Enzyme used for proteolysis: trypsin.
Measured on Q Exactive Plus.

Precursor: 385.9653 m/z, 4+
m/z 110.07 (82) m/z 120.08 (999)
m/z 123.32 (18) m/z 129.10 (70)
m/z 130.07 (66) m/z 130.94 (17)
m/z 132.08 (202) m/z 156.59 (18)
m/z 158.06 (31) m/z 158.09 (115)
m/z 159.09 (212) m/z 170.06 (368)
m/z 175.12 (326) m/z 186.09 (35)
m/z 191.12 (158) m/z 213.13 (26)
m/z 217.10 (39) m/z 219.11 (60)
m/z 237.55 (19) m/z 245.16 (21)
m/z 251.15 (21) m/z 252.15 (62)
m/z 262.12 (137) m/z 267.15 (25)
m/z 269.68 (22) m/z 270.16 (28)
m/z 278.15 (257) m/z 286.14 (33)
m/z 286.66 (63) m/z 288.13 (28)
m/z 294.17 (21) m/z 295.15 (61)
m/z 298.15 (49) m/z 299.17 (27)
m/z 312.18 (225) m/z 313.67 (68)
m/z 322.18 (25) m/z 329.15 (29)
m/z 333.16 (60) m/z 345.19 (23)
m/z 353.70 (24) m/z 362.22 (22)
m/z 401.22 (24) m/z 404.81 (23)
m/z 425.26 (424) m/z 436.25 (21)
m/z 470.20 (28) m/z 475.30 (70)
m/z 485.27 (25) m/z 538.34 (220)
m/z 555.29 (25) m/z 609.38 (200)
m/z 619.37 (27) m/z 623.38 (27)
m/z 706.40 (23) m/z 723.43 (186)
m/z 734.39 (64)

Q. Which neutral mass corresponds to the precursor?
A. First m/z − 1.00728, then × 4: 1539.832 Da.

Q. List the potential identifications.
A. {"WKDGLAFNALIHR": 0.99}

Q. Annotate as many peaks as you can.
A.
175.12	y1
312.18	y2
156.59	y2^2+
425.26	y3
213.13	y3^2+
538.34	y4
269.68	y4^2+
609.38	y5
723.43	y6
362.22	y6^2+
158.09	b2^2+
294.17	y2-H2O
295.15	y2-NH3
706.40	y6-NH3
353.70	y6-NH3^2+
298.15	b2-NH3
470.20	b4-NH3
186.09	internal-NA
191.12	internal-AF-CO
219.11	internal-AF
251.15	internal-IH
262.12	internal-FN
286.14	internal-DGL
299.17	internal-NAL
333.16	internal-AFN
110.07	imm. H
120.08	imm. F
159.09	imm. W

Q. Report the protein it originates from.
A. Actinin alpha 4 S homeolog isoform X2 (actn4.S, A0A8J1LN98), residues 185 to 197; the same sequence is also encoded elsewhere (other genes: 3).

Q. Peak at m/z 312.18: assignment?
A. The ion at m/z 312.18 is y2, corresponding to the last 2 residues (HR), charge 1+.

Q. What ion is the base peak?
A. m/z 120.08 is identified as imm. F, representing the immonium ion of phenylalanine.